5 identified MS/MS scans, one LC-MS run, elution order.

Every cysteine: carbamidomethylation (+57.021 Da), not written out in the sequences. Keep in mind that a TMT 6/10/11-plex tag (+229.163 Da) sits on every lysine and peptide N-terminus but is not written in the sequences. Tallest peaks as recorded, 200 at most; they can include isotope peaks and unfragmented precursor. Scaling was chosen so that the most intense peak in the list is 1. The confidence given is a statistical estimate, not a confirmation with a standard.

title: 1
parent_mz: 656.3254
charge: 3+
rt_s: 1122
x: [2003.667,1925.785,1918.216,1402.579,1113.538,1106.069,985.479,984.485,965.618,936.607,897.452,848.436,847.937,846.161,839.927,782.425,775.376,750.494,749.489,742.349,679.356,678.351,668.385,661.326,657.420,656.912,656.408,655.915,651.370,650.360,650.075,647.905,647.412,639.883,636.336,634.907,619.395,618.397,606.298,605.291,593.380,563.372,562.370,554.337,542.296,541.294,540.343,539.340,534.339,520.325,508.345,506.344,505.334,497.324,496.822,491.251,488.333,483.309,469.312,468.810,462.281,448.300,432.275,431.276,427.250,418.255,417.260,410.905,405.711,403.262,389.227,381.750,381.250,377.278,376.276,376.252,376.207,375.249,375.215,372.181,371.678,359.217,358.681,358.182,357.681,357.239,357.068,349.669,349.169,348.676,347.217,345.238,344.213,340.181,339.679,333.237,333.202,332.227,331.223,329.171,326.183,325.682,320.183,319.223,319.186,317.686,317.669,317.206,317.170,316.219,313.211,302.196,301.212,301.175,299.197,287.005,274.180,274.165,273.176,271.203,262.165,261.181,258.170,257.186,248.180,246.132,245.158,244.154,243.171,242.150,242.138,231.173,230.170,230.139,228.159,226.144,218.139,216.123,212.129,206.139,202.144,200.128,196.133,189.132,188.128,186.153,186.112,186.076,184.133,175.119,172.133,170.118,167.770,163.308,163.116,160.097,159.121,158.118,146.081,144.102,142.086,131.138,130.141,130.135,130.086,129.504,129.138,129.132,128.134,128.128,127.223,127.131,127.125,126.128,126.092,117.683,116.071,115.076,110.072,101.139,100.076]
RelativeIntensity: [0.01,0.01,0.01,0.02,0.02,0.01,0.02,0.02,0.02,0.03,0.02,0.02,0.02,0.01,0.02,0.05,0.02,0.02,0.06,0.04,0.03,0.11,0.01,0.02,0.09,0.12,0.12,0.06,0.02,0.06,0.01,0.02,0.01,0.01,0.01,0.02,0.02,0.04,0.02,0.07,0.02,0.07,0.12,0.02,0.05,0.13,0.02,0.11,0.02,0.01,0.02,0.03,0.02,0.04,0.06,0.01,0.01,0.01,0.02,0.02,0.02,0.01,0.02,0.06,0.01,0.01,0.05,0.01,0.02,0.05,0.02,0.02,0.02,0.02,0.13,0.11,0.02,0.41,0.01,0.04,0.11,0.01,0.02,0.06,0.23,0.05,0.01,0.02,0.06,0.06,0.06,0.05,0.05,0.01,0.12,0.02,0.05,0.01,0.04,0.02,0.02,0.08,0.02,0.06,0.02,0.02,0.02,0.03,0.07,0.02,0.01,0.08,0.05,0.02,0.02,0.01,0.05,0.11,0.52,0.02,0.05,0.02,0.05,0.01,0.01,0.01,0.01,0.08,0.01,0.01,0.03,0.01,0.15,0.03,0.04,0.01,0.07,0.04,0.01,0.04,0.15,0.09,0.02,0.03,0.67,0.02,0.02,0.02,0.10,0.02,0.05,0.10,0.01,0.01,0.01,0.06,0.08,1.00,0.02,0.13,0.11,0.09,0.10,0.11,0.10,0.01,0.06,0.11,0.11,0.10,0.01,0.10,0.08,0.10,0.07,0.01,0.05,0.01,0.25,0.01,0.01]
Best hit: NM[Oxidation]NHIQSDNEYK
Estimated probability: 90%
Also possible: none close
Protein's organism: Mus musculus
What each peak is: 110.07: imm H; 230.17: cleaved tag; 541.29: b_3-CH4SO; 376.28: y_1; 678.35: b_4-CH4SO; 539.34: y_2; 128.13: reporter ion; 371.68: b_4++; 130.14: reporter ion; 129.13: reporter ion; 126.13: reporter ion; 130.14: reporter ion; 128.13: reporter ion; 127.13: reporter ion; 131.14: reporter ion; 127.13: reporter ion; 605.29: b_3; 129.14: reporter ion; 782.43: y_4; 344.21: b_1; 542.30: b_3-CH4SO isotope; 742.35: b_4; 372.18: b_4++ isotope; 679.36: b_4-CH4SO isotope; 984.49: y_6; 316.22: a_1; 897.45: y_5; 540.34: y_2 isotope; 377.28: y_1 isotope; 606.30: b_3 isotope; 427.25: b_2-CH4SO; 668.39: y_3; 491.25: b_2; 231.17: cleaved tag isotope

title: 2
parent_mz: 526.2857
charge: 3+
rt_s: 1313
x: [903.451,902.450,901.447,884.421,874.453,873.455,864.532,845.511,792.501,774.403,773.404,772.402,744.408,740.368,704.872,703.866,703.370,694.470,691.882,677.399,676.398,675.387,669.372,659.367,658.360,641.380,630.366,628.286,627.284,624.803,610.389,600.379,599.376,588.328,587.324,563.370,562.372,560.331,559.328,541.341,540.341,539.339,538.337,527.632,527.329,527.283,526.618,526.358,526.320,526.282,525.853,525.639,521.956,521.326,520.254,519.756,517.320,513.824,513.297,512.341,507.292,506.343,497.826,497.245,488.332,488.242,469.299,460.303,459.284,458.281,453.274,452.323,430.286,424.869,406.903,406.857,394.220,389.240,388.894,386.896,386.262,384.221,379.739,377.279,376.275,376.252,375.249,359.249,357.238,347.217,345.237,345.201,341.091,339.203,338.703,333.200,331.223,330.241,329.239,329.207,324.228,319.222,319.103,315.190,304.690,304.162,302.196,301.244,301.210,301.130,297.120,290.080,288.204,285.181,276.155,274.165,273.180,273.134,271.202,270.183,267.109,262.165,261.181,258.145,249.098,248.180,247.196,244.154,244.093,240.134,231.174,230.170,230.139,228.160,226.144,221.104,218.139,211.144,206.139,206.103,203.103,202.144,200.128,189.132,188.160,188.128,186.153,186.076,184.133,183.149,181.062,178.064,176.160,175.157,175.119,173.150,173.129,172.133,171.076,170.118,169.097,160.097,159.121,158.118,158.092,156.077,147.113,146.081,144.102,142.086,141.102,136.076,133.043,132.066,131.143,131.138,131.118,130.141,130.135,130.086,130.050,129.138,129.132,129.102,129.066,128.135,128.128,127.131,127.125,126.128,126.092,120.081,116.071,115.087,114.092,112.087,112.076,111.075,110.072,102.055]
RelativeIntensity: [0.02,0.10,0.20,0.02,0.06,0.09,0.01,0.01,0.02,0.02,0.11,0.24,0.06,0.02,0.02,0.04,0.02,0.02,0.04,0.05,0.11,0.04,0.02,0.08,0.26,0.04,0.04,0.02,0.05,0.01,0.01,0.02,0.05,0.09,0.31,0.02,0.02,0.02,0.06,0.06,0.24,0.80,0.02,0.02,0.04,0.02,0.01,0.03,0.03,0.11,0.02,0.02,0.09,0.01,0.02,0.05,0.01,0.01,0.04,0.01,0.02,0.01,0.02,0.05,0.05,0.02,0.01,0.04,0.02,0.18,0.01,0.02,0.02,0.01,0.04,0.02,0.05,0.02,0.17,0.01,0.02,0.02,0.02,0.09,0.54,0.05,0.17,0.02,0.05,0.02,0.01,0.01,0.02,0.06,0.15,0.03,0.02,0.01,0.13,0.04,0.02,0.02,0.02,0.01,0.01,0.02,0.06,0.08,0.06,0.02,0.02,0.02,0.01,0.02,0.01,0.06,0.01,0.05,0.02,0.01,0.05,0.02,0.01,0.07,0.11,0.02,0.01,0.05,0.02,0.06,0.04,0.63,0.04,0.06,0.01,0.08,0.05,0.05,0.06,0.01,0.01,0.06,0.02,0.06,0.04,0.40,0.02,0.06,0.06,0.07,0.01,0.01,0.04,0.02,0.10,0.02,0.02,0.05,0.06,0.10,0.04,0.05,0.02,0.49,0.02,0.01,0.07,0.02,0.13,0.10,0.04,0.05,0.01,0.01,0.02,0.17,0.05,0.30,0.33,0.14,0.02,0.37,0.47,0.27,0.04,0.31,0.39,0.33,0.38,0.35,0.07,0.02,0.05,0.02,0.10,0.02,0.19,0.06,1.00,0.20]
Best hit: VEEANEHYK
Estimated probability: 99%
Also possible: none close
Protein's organism: Mus musculus
What each peak is: 110.07: imm H; 539.34: y_2; 230.17: cleaved tag; 376.28: y_1; 129.13: reporter ion; 128.13: reporter ion; 127.13: reporter ion; 129.14: reporter ion; 126.13: reporter ion; 127.13: reporter ion; 130.14: reporter ion; 128.14: reporter ion; 587.32: b_3; 130.14: reporter ion; 658.36: b_4; 772.40: b_5; 540.34: y_2 isotope; 901.45: b_6; 102.06: imm E; 458.28: b_2; 131.14: reporter ion; 338.70: y_3++; 329.24: b_1; 526.28: parent+++; 773.40: b_5 isotope; 676.40: y_3; 249.10: internal EH-H2O; 902.45: b_6 isotope; 377.28: y_1 isotope; 588.33: b_3 isotope; 873.46: a_6; 301.24: a_1; 659.37: b_4 isotope; 339.20: y_3++ isotope; 111.08: imm H isotope; 559.33: a_3; 744.41: a_5; 541.34: y_2 2nd isotope; 874.45: a_6 isotope; 519.76: b_7++; 677.40: y_3 isotope; 273.13: internal HY-CO; 394.22: y_4-H2O++; 267.11: internal EH; 136.08: imm Y; 231.17: cleaved tag isotope; 630.37: a_4; 459.28: b_2 isotope; 244.09: internal NE; 301.13: internal HY; 884.42: b_6-NH3; 359.25: y_1-NH3; 903.45: b_6 2nd isotope; 430.29: a_2; 131.14: reporter ion; 774.40: b_5 2nd isotope; 520.25: b_7++ isotope; 560.33: a_3 isotope; 521.33: y_2-H2O; 624.80: y_8++; 330.24: b_1 isotope; 526.62: parent+++ isotope

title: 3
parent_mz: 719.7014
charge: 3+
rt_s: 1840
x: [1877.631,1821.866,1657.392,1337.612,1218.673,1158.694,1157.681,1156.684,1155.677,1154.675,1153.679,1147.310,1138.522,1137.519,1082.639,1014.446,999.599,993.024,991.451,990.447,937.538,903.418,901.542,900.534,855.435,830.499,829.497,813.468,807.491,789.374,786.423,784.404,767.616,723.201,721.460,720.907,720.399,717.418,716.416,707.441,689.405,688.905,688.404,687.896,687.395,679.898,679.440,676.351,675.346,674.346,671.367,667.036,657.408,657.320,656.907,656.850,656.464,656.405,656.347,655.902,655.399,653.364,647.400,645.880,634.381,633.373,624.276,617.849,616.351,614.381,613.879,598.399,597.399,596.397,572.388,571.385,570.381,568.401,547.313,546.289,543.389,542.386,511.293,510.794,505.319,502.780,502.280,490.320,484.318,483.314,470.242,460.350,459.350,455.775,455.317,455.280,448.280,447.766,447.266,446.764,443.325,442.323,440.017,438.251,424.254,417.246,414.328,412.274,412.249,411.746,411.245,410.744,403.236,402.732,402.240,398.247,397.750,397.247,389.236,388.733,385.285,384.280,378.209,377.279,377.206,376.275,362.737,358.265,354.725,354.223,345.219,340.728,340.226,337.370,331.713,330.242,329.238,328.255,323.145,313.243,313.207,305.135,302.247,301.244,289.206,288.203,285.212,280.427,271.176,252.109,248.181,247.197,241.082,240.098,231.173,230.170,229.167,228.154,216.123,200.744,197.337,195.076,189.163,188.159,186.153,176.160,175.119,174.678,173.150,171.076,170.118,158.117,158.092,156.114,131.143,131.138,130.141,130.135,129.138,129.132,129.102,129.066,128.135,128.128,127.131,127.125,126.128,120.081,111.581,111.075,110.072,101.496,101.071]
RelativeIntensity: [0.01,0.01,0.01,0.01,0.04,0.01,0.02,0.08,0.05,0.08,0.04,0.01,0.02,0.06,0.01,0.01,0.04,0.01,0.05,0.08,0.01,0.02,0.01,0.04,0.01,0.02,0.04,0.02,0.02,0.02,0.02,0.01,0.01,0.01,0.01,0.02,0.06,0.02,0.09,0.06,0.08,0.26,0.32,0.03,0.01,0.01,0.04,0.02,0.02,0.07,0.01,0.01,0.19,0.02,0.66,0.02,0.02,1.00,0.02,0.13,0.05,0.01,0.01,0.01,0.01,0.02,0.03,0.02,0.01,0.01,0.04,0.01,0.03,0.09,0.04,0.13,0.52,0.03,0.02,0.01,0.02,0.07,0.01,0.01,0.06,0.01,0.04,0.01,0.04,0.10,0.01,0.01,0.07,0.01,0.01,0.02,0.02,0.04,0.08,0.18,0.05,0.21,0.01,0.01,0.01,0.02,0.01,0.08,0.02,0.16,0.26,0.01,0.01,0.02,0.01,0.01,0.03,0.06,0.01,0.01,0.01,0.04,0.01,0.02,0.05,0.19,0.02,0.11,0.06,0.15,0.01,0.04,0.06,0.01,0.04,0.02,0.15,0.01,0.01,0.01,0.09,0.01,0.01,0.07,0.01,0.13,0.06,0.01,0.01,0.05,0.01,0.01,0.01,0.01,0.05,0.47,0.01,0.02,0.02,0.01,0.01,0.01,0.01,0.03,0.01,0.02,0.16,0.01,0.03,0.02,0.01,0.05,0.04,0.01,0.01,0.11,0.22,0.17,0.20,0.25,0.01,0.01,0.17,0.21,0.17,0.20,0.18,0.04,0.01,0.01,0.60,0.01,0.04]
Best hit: VLQHNAQFSNDQEEIR
Estimated probability: 99%
Also possible: none close
Protein's organism: Mus musculus
What each peak is: 110.07: imm H; 570.38: b_3; 230.17: cleaved tag; 411.25: b_5++; 129.13: reporter ion; 130.14: reporter ion; 442.32: b_2; 128.13: reporter ion; 127.13: reporter ion; 129.14: reporter ion; 126.13: reporter ion; 446.76: b_6++; 130.14: reporter ion; 128.14: reporter ion; 127.13: reporter ion; 411.75: b_5++ isotope; 175.12: y_1; 329.24: b_1; 354.22: b_4++; 571.39: b_3 isotope; 288.20: y_2; 131.14: reporter ion; 447.27: b_6++ isotope; 990.45: y_8; 674.35: y_5; 301.24: a_1; 542.39: a_3; 1137.52: y_9; 354.73: b_4++ isotope; 707.44: b_4; 443.33: b_2 isotope; 231.17: cleaved tag isotope; 252.11: internal HN; 991.45: y_8 isotope; 502.28: b_7-NH3++; 101.07: imm Q; 158.09: y_1-NH3; 120.08: imm F; 679.44: a_4; 447.77: b_6++ 2nd isotope; 572.39: b_3 2nd isotope; 675.35: y_5 isotope; 1138.52: y_9 isotope; 543.39: a_3 isotope; 417.25: y_3; 903.42: y_7; 412.25: b_5++ 2nd isotope; 402.73: b_5-NH3++; 676.35: y_5 2nd isotope; 789.37: y_6; 330.24: b_1 isotope; 657.32: y_5-NH3; 438.25: b_6-NH3++; 345.22: b_4-H2O++; 111.08: imm H isotope; 510.79: b_7++; 502.78: b_7-NH3++ isotope; 546.29: y_4; 323.15: internal HNA; 302.25: a_1 isotope; 414.33: a_2; 511.29: b_7++ isotope; 289.21: y_2 isotope; 131.14: reporter ion; 403.24: b_5-NH3++ isotope; 402.24: b_5-H2O++; 271.18: y_2-NH3

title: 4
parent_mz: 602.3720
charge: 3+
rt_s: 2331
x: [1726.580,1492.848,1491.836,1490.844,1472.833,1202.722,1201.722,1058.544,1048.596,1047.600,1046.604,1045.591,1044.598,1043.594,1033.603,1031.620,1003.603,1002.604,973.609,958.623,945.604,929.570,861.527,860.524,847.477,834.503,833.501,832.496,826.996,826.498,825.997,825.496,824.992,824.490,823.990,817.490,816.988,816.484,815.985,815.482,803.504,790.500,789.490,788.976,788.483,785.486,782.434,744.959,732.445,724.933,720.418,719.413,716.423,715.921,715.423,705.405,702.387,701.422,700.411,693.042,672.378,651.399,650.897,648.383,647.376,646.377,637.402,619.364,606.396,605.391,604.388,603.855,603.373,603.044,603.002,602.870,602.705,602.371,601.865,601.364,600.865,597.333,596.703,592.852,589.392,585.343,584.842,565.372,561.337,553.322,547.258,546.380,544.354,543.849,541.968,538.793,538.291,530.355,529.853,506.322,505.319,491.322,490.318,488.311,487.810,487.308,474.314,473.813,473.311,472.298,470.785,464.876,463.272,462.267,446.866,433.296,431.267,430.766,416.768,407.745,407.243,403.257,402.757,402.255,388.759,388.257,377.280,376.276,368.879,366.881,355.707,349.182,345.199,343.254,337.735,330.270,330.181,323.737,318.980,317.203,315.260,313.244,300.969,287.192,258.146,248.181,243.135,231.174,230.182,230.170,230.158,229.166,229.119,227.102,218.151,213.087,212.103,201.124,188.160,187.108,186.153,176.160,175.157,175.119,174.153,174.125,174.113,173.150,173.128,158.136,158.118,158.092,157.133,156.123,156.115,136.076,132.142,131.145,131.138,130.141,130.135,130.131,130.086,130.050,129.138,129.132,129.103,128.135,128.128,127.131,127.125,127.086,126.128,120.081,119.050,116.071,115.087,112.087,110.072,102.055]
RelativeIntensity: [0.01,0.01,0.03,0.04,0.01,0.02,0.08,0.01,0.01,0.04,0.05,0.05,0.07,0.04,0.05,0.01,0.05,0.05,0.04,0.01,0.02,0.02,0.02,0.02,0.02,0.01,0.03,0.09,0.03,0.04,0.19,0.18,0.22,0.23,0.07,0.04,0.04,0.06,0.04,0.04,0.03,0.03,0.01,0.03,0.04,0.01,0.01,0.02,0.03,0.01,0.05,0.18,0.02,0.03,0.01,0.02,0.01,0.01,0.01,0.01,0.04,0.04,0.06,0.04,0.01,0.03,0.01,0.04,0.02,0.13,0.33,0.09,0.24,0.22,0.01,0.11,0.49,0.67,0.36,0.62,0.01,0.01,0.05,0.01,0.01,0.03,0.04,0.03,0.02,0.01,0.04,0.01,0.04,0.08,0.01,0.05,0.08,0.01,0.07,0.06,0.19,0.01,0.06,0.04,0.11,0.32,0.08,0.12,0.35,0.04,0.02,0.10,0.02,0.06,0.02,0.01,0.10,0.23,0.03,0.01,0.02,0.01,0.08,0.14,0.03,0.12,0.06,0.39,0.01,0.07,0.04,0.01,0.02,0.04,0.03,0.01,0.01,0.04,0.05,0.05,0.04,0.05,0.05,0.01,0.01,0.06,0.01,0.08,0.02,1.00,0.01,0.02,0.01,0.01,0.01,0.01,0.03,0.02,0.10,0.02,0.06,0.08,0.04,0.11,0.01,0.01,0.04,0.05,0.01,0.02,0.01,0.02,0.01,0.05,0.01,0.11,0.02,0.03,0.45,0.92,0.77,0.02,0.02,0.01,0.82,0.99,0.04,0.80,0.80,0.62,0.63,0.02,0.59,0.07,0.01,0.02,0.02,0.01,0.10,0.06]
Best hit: SKEGLLDVEK
Estimated probability: 99%
Also possible: none close
Protein's organism: Mus musculus
What each peak is: 230.17: cleaved tag; 129.13: reporter ion; 130.14: reporter ion; 129.14: reporter ion; 128.14: reporter ion; 128.13: reporter ion; 130.14: reporter ion; 602.37: parent+++; 127.13: reporter ion; 127.13: reporter ion; 126.13: reporter ion; 602.71: parent+++ isotope; 131.14: reporter ion; 376.28: y_1; 604.39: y_3; 487.31: b_5++; 603.37: parent+++ 3rd isotope; 430.77: b_4++; 603.04: parent+++ 2nd isotope; 505.32: y_2; 719.41: y_4; 402.26: b_3++; 605.39: y_3 isotope; 487.81: b_5++ isotope; 431.27: b_4++ isotope; 832.50: y_5; 1201.72: b_7; 543.85: b_6++; 231.17: cleaved tag isotope; 402.76: b_3++ isotope; 650.90: b_8++; 506.32: y_2 isotope; 102.06: imm E; 377.28: y_1 isotope; 720.42: y_4 isotope; 317.20: b_1; 1002.60: y_7; 1003.60: y_7 isotope; 544.35: b_6++ isotope; 488.31: b_5++ 2nd isotope; 973.61: b_5; 651.40: b_8++ isotope; 337.74: b_2++; 833.50: y_5 isotope; 131.15: reporter ion; 803.50: b_3; 132.14: reporter ion isotope; 130.13: reporter ion; 1202.72: b_7 isotope; 860.52: b_4; 861.53: b_4 isotope; 744.96: y_9++; 606.40: y_3 2nd isotope; 715.42: b_9++; 834.50: y_5 2nd isotope; 592.85: b_7-NH3++; 403.26: b_3++ 2nd isotope; 785.49: b_3-H2O; 702.39: y_4-NH3

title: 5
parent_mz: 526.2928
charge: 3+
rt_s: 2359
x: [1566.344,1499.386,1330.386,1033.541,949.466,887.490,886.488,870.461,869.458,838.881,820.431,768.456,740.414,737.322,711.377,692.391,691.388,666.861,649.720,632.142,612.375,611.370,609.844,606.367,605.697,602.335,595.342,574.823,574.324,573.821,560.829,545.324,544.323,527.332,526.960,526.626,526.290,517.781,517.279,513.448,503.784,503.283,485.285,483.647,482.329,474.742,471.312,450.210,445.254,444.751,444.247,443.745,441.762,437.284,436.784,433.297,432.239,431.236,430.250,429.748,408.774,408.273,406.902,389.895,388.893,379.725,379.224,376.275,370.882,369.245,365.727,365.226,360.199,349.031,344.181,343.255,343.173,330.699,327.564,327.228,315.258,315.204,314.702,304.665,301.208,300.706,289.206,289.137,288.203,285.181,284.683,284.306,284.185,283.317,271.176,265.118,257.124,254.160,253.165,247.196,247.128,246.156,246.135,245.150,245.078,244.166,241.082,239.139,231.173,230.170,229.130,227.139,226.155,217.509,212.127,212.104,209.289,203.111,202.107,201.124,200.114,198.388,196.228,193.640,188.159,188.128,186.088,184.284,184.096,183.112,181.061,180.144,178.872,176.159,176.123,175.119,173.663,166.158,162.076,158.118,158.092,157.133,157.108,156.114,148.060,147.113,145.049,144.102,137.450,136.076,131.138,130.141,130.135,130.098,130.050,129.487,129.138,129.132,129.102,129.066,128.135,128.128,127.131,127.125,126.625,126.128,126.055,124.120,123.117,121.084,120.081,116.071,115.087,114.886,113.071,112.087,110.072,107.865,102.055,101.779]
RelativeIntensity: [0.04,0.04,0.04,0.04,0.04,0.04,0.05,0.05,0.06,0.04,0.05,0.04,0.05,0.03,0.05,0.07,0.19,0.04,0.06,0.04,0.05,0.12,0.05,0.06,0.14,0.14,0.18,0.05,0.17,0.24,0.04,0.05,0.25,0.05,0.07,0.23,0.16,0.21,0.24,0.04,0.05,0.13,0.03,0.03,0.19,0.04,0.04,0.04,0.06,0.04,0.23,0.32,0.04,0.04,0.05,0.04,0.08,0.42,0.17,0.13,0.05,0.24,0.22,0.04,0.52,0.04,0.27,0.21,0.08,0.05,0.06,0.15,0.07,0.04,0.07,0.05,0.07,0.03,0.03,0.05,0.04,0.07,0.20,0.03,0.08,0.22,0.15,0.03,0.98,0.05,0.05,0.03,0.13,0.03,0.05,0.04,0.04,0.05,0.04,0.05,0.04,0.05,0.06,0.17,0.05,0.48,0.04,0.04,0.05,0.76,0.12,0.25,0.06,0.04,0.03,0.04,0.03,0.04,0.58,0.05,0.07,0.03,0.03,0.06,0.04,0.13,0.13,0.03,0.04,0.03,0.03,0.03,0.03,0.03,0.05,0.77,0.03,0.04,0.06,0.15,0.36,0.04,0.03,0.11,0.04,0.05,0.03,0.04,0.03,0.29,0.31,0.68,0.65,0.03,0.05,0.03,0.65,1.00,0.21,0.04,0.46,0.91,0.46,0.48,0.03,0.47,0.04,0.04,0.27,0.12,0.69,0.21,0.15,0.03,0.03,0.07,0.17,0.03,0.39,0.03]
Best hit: RLEEEFLANAR
Estimated probability: 99%
Also possible: none close
Protein's organism: Mus musculus
What each peak is: 129.13: reporter ion; 128.13: reporter ion; 175.12: y_1; 230.17: cleaved tag; 120.08: imm F; 130.14: reporter ion; 130.14: reporter ion; 129.14: reporter ion; 127.13: reporter ion; 126.13: reporter ion; 127.13: reporter ion; 128.14: reporter ion; 431.24: y_4; 102.06: imm E; 158.09: y_1-NH3; 443.75: b_5++; 131.14: reporter ion; 379.22: b_4++; 544.32: y_5; 573.82: b_7++; 517.28: b_6++; 444.25: b_5++ isotope; 526.63: parent+++ isotope; 517.78: b_6++ isotope; 314.70: b_3++; 691.39: y_6; 482.33: b_2-NH3; 574.32: b_7++ isotope; 526.29: parent+++; 611.37: b_3-NH3; 121.08: imm F isotope; 229.13: y_2-NH3; 432.24: y_4 isotope; 526.96: parent+++ 2nd isotope; 343.17: y_3-NH3; 692.39: y_6 isotope; 315.20: b_3++ isotope; 112.09: imm R-NH3; 360.20: y_3; 869.46: b_5-NH3; 193.64: b_1++; 870.46: b_5-NH3 isotope; 740.41: b_4-NH3; 231.17: cleaved tag isotope; 820.43: y_7; 545.32: y_5 isotope; 612.38: b_3-NH3 isotope; 574.82: b_7++ 2nd isotope; 886.49: b_5; 176.12: y_1 isotope; 887.49: b_5 isotope; 949.47: y_8; 444.75: b_5++ 2nd isotope; 257.12: internal ANA; 379.73: b_4++ isotope; 157.11: y_1-H2O

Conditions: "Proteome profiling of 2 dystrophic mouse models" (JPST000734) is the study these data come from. The biological source of the sample is Mus musculus. The sample: strain: C57BL/6 background; material: tibialis anterior muscle; health: mixed: healthy and Duchenne muscular dystrophy models; multiplexed genotypes: wild type, mdx, mdx52 (3 mice each); fraction: IEF fraction 67. The digestion used trypsin. Acquisition details: instrument Q Exactive, fragmentation HCD.